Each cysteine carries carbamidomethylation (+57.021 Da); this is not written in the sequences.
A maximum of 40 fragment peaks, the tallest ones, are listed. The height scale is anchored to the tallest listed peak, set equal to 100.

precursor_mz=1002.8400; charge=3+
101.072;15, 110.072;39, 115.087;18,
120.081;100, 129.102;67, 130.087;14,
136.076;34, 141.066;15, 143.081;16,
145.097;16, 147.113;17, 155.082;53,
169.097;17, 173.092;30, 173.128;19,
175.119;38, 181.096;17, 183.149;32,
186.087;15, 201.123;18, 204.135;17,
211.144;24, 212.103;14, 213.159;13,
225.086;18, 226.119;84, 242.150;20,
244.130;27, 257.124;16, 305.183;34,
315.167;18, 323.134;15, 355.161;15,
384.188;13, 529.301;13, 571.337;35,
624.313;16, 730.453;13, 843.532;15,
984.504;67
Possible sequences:
* ATAANPGAEAFAHNYAYSDAGLLAIQITGK | good
Modified residues: none; Formula: C134H204N36O43; Precursor mass error: +3.3 ppm; Share of listed intensity explained: 69%; Cleavages seen: 8 of 29; Protein: Cytochrome b-c1 complex subunit 2, mitochondrial (ucr-1, O60044); Location: 311-340; Species: Neurospora crassa
Labelled peaks:
101.072;15 "imm Q", 110.072;39 "imm H", 115.087;18 "int AA-28",
120.081;100 "imm F", 129.102;67 "y1-18", 130.087;14 "y1-17",
136.076;34 "imm Y", 141.066;15 "unknown", 143.081;16 "int AA",
145.097;16 "a2", 147.113;17 "y1", 155.082;53 "b2-18",
169.097;17 "unknown", 173.092;30 "b2", 173.128;19 "unknown",
175.119;38 "unknown", 181.096;17 "unknown", 183.149;32 "unknown",
186.087;15 "int AN", 201.123;18 "y4-17^2", 204.135;17 "y2",
211.144;24 "unknown", 212.103;14 "int NP", 213.159;13 "unknown",
225.086;18 "unknown", 226.119;84 "b3-18", 242.150;20 "int IQ",
244.130;27 "b3", 257.124;16 "int AAN", 305.183;34 "y3",
315.167;18 "b4", 323.134;15 "unknown", 355.161;15 "int PGAE",
384.188;13 "unknown", 529.301;13 "y5-17", 571.337;35 "unknown",
624.313;16 "unknown", 730.453;13 "y7", 843.532;15 "y8",
984.504;67 "unknown"

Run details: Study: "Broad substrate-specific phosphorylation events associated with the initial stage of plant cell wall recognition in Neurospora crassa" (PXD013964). Sampled organism(s): Neurospora crassa. Digestion: trypsin. Which instrument? Q Exactive.